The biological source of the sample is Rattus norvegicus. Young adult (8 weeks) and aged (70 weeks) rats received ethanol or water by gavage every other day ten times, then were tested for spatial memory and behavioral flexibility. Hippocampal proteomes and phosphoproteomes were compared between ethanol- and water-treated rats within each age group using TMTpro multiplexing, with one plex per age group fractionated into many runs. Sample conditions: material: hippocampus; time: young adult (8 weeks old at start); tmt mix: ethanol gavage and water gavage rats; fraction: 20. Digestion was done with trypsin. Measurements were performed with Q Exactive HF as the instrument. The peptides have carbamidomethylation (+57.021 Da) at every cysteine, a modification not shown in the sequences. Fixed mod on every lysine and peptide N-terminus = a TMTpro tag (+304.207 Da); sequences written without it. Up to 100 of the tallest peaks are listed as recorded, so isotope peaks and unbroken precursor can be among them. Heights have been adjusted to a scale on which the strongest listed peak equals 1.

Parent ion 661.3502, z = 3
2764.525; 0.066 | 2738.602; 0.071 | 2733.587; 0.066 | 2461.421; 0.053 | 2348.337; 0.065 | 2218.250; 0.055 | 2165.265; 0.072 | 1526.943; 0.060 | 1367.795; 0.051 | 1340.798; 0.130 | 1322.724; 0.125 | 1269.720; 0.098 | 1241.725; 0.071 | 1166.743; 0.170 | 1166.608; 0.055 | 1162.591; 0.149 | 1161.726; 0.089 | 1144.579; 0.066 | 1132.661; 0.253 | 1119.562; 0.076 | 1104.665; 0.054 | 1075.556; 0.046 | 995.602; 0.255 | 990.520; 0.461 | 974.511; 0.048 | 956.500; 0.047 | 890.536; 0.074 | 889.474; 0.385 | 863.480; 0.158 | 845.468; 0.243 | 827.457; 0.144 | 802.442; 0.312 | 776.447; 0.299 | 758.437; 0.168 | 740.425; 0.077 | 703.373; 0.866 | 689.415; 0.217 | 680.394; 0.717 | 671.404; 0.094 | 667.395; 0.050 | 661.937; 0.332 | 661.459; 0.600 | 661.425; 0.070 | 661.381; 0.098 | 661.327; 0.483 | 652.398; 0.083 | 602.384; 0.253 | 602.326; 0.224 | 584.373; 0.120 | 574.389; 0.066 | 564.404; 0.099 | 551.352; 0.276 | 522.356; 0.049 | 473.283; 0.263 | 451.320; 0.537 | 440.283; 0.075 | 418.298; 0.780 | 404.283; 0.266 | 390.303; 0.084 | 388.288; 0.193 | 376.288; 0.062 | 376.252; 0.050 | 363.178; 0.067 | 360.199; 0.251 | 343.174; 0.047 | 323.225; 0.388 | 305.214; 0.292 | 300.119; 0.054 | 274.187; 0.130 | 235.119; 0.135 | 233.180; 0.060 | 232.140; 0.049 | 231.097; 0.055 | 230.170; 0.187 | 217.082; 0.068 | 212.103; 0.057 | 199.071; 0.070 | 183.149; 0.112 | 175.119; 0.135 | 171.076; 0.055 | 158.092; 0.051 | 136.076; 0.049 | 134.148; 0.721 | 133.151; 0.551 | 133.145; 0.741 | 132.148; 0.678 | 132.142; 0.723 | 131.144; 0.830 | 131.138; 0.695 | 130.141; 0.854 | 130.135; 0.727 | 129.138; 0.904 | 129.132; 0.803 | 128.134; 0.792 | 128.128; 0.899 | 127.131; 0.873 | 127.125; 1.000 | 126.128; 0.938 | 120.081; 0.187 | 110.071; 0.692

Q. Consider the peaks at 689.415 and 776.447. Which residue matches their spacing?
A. Measured gap 87.032 versus residue mass 87.032: a match to serine (S).

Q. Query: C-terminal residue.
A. Arginine (R)

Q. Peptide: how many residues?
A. Residues: 17.

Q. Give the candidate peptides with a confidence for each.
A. LPSSSSETSVTELGAGR
Assignment confidence: 99%
Alternatives: none

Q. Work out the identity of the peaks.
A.
126.128  reporter ion
127.125  reporter ion
127.131  reporter ion
128.128  reporter ion
128.134  reporter ion
129.132  reporter ion
129.138  reporter ion
130.135  reporter ion
130.141  reporter ion
131.138  reporter ion
131.144  reporter ion
132.142  reporter ion
132.148  reporter ion
133.145  reporter ion
133.151  reporter ion
134.148  reporter ion
158.092  y1-NH3
175.119  y1
199.071  internal SE-H2O
217.082  internal SE
231.097  internal ET
232.140  y2
305.214  cleaved tag
343.174  y4-NH3
360.199  y4
390.303  a1
418.298  b1
473.283  y5
574.389  a3
584.373  b3-H2O
602.326  y6
602.384  b3
661.425  a4
671.404  b4-H2O
689.415  b4
703.373  y7
758.437  b5-H2O
776.447  b5
802.442  y8
845.468  b6-H2O
863.480  b6
889.474  y9
974.511  b7-H2O
990.520  y10
1075.556  b8-H2O
1119.562  y11
1162.591  b9-H2O

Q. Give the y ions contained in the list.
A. y1, y2, y4, y5, y6, y7, y8, y9, y10 and y11.

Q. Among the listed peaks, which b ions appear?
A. b1, b3, b4, b5 and b6.

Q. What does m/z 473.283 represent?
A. The ion at m/z 473.283 is y5, corresponding to the last 5 residues (LGAGR), charge 1+.

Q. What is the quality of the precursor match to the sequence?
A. theoretical_mz=661.3502; error=0.0 ppm.